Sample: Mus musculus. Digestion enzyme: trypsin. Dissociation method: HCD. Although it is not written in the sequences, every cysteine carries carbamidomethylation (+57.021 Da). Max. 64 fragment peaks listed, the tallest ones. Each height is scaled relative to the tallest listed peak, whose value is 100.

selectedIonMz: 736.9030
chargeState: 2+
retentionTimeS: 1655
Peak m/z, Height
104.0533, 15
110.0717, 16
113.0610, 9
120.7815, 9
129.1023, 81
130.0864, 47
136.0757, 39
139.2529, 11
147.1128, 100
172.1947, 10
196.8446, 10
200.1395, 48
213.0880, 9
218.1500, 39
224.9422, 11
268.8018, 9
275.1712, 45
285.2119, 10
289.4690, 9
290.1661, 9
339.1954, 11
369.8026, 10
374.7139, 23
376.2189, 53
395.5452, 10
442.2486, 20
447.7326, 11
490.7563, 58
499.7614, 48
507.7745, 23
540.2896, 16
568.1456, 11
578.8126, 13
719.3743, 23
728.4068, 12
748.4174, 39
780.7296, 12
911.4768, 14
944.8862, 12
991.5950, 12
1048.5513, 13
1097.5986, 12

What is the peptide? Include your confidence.
  NLVRGHAYSVTGAK (0.99)

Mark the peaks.
imm H	110.0717
y1-H2O+	129.1023
y1-NH3+	130.0864
imm Y	136.0757
y1+	147.1128
a2+	200.1395
y2+	218.1500
y3+	275.1712
b7++	374.7139
y4+	376.2189
b8-NH3++	447.7326
b9-H2O++	490.7563
b9++	499.7614
b10-H2O++	540.2896
b7+	748.4174
b8+	911.4768